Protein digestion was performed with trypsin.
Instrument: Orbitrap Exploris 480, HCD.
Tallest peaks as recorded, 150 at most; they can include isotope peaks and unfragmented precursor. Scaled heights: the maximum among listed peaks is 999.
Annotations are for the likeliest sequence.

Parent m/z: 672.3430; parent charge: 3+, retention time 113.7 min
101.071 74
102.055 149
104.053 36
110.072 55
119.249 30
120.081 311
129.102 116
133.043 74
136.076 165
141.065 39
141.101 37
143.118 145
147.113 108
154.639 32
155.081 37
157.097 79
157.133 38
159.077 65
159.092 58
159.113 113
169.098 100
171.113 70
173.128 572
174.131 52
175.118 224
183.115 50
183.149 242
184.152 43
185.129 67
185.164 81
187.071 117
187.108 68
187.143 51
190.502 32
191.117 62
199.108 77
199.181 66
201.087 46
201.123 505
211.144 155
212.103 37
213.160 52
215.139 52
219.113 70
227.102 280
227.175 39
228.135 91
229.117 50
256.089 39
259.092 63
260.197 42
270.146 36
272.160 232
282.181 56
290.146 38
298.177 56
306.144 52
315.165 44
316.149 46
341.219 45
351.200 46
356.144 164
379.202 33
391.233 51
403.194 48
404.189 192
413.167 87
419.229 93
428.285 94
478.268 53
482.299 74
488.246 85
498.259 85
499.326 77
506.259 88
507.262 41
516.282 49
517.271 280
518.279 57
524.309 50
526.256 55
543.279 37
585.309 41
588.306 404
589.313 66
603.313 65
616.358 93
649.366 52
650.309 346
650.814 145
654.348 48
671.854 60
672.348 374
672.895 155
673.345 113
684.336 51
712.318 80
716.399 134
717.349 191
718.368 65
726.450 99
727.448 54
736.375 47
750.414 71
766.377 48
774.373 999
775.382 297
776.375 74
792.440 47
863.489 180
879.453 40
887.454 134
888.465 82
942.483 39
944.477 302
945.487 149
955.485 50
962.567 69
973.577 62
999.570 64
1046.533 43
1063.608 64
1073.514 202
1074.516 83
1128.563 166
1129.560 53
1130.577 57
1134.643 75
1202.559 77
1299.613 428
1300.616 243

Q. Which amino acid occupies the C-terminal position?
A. Arginine, i.e. R.

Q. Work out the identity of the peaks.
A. 102.055 (E immonium) | 120.081 (F immonium) | 143.118 (internal GL-CO) | 157.133 (internal IA-CO) | 159.077 (internal EG-CO) | 171.113 (internal GL) | 173.128 (a(2)) | 174.131 (a(2) 13C) | 175.118 (y(1)) | 183.115 (b(2)-H2O) | 183.149 (internal PI-CO) | 184.152 (internal PI-CO 13C) | 185.129 (internal IA) | 187.071 (internal EG) | 191.117 (internal AF-CO) | 199.108 (internal PE-CO) | 201.087 (internal EA) | 201.123 (b(2)) | 211.144 (internal PI) | 219.113 (internal AF) | 227.102 (internal PE) | 228.135 (internal IN) | 259.092 (internal EE) | 272.160 (b(3)) | 290.146 (y(2)) | 298.177 (internal SPI) | 306.144 (internal AFS) | 356.144 (internal PEE) | 391.233 (a(4)) | 403.194 (internal AFSP) | 404.189 (y(3)) | 413.167 (internal PEEG) | 419.229 (b(4)) | 478.268 (a(5)) | 488.246 (b(5)-H2O) | 506.259 (b(5)) | 507.262 (b(5) 13C) | 517.271 (y(4)) | 518.279 (y(4) 13C) | 585.309 (b(6)-H2O) | 588.306 (y(5)) | 589.313 (y(5) 13C) | 603.313 (b(6)) | 650.309 (y(12)++) | 650.814 (y(12)++ 13C) | 716.399 (b(7)) | 717.349 (y(6)) | 774.373 (y(7)) | 775.382 (y(7) 13C) | 887.454 (y(8)) | 888.465 (y(8) 13C) | 942.483 (b(9)) | 944.477 (y(9)) | 945.487 (y(9) 13C) | 955.485 (y(18)-H2O++) | 1073.514 (y(10)) | 1074.516 (y(10) 13C) | 1128.563 (b(11)) | 1129.560 (b(11) 13C) | 1202.559 (y(11)) | 1299.613 (y(12)) | 1300.616 (y(12) 13C)

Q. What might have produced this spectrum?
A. SIAFSPIPEEGLGEAINDR [99%]

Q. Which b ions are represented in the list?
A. b2, b3, b4, b5, b6, b7, b9 and b11.

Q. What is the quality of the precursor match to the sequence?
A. Compared with the calculated m/z (672.3409), the error amounts to +3.2 ppm.

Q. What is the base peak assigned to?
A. m/z 774.373 is y(7): the last 7 residues (GEAINDR), charge 1+.